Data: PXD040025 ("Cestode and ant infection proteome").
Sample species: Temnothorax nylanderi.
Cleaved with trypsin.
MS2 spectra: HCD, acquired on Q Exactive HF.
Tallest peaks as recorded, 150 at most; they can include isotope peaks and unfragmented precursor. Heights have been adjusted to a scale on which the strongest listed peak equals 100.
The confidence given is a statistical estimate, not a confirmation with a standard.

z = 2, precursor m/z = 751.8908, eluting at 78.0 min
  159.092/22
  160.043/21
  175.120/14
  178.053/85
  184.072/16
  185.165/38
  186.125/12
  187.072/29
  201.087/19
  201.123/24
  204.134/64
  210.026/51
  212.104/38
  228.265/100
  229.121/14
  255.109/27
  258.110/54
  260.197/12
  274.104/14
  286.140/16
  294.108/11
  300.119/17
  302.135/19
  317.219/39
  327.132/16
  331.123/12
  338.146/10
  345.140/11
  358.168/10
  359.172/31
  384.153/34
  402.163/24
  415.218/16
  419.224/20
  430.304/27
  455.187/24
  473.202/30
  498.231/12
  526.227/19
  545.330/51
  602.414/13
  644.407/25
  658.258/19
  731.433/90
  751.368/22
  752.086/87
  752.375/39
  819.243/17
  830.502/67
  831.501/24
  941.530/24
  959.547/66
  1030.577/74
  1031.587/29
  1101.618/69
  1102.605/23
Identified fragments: no assignments
Suggested sequence: no confident match